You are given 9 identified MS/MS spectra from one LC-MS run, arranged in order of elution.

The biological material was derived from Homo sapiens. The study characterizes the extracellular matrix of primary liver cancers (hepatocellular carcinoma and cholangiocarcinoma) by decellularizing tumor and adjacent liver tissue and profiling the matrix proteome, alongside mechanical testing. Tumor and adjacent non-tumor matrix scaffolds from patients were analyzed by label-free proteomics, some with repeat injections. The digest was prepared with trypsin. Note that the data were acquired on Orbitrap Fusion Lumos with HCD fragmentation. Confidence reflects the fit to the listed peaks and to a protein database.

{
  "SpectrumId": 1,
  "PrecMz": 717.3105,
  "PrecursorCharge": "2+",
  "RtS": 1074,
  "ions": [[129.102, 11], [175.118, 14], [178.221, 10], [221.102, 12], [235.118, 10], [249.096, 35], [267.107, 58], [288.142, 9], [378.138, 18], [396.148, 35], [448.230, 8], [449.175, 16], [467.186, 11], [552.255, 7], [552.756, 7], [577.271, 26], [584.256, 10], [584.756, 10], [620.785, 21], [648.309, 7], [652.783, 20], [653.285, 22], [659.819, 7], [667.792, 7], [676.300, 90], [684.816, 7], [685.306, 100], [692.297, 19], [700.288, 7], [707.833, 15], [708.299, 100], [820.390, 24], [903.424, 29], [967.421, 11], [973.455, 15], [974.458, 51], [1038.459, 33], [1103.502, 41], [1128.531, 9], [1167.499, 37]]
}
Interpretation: EHEAM(+15.99)KDELC(+57.02)R, 99%
PTMs: oxidation on M5 and carbamidomethylation on C10 | Calculated mass: 1432.6075 Da | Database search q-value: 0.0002 | Measured neutral mass: 1432.606 Da | Order not fixed by the main ion series: L9-C10
Identified fragments: 175.118 y1 +R; 448.230 y3 +LC(+57.02); 577.271 y4 +E; 692.297 y5 +D; 820.390 y6 +K; 967.421 y7 +M(+15.99); 1038.459 y8 +A; 1167.499 y9 +E; 584.256 y9^2; 652.783 y10^2 +H; 267.107 b2 +EH; 396.148 b3 +E; 467.186 b4 +A; 903.424 y7-64; 974.458 y8-64; 1103.502 y9-64; 552.255 y9-64^2; 620.785 y10-64^2; 249.096 b2-18; 378.138 b3-18; 449.175 b4-18; 685.306 parent-64^2; 708.299 parent-18^2; 552.756 y9-64^2 isotope; 584.756 y9^2 isotope; 653.285 y10^2 isotope

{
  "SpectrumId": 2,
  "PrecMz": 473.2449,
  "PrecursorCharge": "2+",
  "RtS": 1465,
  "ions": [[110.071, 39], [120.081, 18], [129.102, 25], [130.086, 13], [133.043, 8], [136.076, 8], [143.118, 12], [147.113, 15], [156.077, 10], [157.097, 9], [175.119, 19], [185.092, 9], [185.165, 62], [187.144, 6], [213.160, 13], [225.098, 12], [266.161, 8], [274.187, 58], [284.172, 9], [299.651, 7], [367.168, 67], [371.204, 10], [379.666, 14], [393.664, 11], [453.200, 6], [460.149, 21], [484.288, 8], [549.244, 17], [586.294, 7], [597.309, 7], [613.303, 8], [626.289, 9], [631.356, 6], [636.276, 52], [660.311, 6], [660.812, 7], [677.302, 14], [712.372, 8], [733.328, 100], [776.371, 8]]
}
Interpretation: LVPSC(+57.02)DVR, 99%
PTMs: carbamidomethylation on C5 | Calculated mass: 944.4750 Da | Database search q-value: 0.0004 | Measured neutral mass: 944.475 Da | Order not fixed by the main ion series: L1-V2, C5-D6
Identified fragments: 175.119 y1 +R; 274.187 y2 +V; 549.244 y4 +C(+57.02)D; 636.276 y5 +S; 733.328 y6 +P; 367.168 y6^2; 213.160 b2 +LV; 371.204 y3-18; 185.165 a2; 157.097 internal PS-28; 185.092 internal PS; 460.149 internal PSC(+57.02)D; 133.043 imm(C(cam))

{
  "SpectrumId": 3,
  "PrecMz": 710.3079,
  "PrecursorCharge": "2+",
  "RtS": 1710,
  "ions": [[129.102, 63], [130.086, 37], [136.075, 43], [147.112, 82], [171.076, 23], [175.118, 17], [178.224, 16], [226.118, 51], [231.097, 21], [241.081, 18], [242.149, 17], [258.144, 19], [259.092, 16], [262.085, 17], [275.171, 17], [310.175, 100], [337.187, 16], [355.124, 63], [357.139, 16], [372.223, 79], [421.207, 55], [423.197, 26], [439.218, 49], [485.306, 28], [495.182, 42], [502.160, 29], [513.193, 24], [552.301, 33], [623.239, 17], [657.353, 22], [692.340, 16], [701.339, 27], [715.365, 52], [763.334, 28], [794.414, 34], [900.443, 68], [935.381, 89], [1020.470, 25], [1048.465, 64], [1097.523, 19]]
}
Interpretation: EENM(+15.99)GQYIEYK, 99%
PTMs: oxidation on M4 | Calculated mass: 1418.6024 Da | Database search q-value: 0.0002 | Measured neutral mass: 1418.601 Da | Order not fixed by the main ion series: N3-M4, G5-Q6
Identified fragments: 147.112 y1 +K; 310.175 y2 +Y; 439.218 y3 +E; 552.301 y4 +I; 715.365 y5 +Y; 900.443 y7 +GQ; 259.092 b2 +EE; 129.102 y1-18; 130.086 y1-17; 421.207 y3-18; 1097.523 y9-64; 241.081 b2-18; 355.124 b3-18; 502.160 b4-18; 513.193 b5-64; 231.097 a2; 262.085 internal NM(+15.99); 136.075 imm(Y)

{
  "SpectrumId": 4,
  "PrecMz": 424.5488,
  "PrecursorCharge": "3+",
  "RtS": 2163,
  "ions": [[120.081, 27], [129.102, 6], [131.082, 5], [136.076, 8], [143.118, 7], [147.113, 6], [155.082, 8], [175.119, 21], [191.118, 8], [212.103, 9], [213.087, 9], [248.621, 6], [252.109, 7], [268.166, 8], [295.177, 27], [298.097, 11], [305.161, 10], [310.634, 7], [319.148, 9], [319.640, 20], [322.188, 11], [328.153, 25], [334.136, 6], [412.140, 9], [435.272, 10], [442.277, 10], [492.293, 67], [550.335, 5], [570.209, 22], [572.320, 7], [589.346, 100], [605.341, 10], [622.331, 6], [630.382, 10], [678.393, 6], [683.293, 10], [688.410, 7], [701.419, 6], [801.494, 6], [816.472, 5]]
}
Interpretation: QYYEVPITMK, 90%
PTMs: none | Calculated mass: 1270.6268 Da | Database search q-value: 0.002 | Measured neutral mass: 1270.625 Da | Order not fixed by the main ion series: Q1-E4, I7-M9
Identified fragments: 147.113 y1 +K; 492.293 y4 +ITM; 589.346 y5 +P; 295.177 y5^2; 688.410 y6 +V; 683.293 b5; 129.102 y1-18; 572.320 y5-17; 136.076 imm(Y)

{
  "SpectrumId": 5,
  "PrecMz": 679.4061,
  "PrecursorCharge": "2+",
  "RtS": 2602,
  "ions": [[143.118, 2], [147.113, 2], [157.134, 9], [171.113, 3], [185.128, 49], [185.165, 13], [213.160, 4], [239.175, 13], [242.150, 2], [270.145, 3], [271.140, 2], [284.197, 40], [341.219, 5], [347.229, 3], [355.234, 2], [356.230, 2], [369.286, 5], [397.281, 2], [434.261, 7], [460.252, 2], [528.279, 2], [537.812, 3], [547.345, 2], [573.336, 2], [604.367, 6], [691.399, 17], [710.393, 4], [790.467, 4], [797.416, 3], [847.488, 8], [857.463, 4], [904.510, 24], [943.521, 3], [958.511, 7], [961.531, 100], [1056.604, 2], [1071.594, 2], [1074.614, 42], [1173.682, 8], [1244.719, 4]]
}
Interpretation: IAVIGGGVSGLSSIK, 99%
PTMs: none | Calculated mass: 1356.7977 Da | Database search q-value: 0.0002 | Measured neutral mass: 1356.798 Da | Order not fixed by the main ion series: S13-I14
Identified fragments: 147.113 y1 +K; 347.229 y3 +SI; 434.261 y4 +S; 547.345 y5 +L; 604.367 y6 +G; 691.399 y7 +S; 790.467 y8 +V; 847.488 y9 +G; 904.510 y10 +G; 961.531 y11 +G; 1074.614 y12 +I; 537.812 y12^2; 1173.682 y13 +V; 1244.719 y14 +A; 185.128 b2 +IA; 284.197 b3 +V; 397.281 b4 +I; 943.521 y11-18; 1056.604 y12-18; 157.134 a2; 369.286 a4; 143.118 internal AV-28; 171.113 internal AV; 185.165 internal VI-28; 213.160 internal VI; 271.140 internal GGGV; 341.219 internal AVIG

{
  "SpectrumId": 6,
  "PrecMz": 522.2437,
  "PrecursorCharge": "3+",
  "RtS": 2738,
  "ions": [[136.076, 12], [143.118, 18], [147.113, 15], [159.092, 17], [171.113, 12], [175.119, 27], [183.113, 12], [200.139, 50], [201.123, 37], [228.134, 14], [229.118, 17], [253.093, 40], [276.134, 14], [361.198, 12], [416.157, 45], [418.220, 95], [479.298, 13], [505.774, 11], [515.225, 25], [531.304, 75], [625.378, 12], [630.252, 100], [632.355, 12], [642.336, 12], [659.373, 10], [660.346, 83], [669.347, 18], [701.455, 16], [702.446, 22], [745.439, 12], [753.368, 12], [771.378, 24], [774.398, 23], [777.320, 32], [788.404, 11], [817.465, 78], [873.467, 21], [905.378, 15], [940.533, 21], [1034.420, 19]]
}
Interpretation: DHYVDFQELGWR, 99%
PTMs: none | Calculated mass: 1563.7106 Da | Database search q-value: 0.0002 | Measured neutral mass: 1563.709 Da | Order not fixed by the main ion series: D1-H2
Identified fragments: 175.119 y1 +R; 361.198 y2 +W; 418.220 y3 +G; 531.304 y4 +L; 660.346 y5 +E; 788.404 y6 +Q; 253.093 b2 +DH; 416.157 b3 +Y; 515.225 b4 +V; 630.252 b5 +D; 777.320 b6 +F; 905.378 b7 +Q; 1034.420 b8 +E; 642.336 y5-18; 771.378 y6-17; 143.118 internal LG-28; 171.113 internal LG; 276.134 internal FQ; 136.076 imm(Y); 159.092 imm(W)

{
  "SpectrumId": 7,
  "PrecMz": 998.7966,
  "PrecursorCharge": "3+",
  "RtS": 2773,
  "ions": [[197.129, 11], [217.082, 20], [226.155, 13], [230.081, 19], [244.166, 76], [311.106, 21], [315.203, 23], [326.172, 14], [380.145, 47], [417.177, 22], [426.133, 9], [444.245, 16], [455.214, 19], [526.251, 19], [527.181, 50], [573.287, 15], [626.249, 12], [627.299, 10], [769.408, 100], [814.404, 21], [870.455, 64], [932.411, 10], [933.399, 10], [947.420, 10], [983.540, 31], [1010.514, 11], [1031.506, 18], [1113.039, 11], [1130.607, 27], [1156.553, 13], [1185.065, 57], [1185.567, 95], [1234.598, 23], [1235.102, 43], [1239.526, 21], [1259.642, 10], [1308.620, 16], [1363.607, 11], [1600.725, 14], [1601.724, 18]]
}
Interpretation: TDYM(+15.99)VGSYGPRAEEYEFLTPVEEAPK, 99%
PTMs: oxidation on M4 | Calculated mass: 2993.3641 Da | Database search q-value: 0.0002 | Measured neutral mass: 2993.368 Da | Order not fixed by the main ion series: T1-D2, G9-Y15, P20-V21, P25-K26
Identified fragments: 244.166 y2 +PK; 315.203 y3 +A; 444.245 y4 +E; 573.287 y5 +E; 769.408 y7 +PV; 870.455 y8 +T; 983.540 y9 +L; 1130.607 y10 +F; 1259.642 y11 +E; 1031.506 y18^2; 1113.039 y19^2 +Y; 1156.553 y20^2 +S; 1185.065 y21^2 +G; 1234.598 y22^2 +V; 217.082 b2 +TD; 380.145 b3 +Y; 527.181 b4 +M(+15.99); 626.249 b5 +V; 226.155 y2-18; 197.129 internal PV; 311.106 internal YM(+15.99); 326.172 internal PVE; 426.133 internal DYM(+15.99); 455.214 internal PVEE; 526.251 internal PVEEA; 1185.567 y21^2 isotope; 1235.102 y22^2 isotope

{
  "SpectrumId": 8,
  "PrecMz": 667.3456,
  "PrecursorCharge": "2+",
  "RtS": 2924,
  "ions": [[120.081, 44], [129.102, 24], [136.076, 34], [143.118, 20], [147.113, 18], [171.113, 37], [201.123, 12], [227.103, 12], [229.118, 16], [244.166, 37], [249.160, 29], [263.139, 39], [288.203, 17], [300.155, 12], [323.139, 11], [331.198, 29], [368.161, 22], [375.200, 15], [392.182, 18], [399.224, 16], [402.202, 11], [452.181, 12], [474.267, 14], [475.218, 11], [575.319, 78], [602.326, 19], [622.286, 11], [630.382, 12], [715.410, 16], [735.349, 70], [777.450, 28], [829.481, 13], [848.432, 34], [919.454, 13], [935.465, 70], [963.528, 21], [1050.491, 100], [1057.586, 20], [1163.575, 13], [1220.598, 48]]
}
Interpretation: LGLDSLC(+57.02)PFSPK, 99%
PTMs: carbamidomethylation on C7 | Calculated mass: 1332.6748 Da | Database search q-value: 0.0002 | Measured neutral mass: 1332.677 Da | Order not fixed by the main ion series: P8-F9
Identified fragments: 147.113 y1 +K; 244.166 y2 +P; 331.198 y3 +S; 575.319 y5 +PF; 735.349 y6 +C(+57.02); 848.432 y7 +L; 935.465 y8 +S; 1050.491 y9 +D; 1163.575 y10 +L; 1220.598 y11 +G; 171.113 b2 +LG; 399.224 b4 +LD; 129.102 y1-18; 143.118 a2; 201.123 internal SL; 229.118 internal LD; 120.081 imm(F)

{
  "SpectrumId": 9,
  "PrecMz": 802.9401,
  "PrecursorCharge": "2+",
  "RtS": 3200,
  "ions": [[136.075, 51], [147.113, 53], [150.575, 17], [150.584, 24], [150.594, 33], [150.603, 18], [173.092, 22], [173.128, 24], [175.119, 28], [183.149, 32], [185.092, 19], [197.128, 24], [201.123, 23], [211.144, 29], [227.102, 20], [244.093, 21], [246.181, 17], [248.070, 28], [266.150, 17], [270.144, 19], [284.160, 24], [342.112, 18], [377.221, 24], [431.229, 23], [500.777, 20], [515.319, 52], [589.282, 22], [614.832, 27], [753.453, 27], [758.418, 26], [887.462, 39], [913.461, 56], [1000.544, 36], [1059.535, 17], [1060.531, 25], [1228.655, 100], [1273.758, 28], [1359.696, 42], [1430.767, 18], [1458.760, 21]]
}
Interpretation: YLRIPDEIIDMVK, 99%
PTMs: none | Calculated mass: 1603.8644 Da | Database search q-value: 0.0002 | Measured neutral mass: 1603.866 Da | Order not fixed by the main ion series: Y1-I4, P5-D6, I9-D10
Identified fragments: 147.113 y1 +K; 246.181 y2 +V; 377.221 y3 +M; 1059.535 y9; 758.418 b6; 887.462 b7 +E; 1000.544 b8 +I; 500.777 b8^2; 1228.655 b10 +ID; 614.832 b10^2; 1359.696 b11 +M; 1458.760 b12 +V; 1430.767 a12; 183.149 internal IP-28; 211.144 internal IP; 136.075 imm(Y)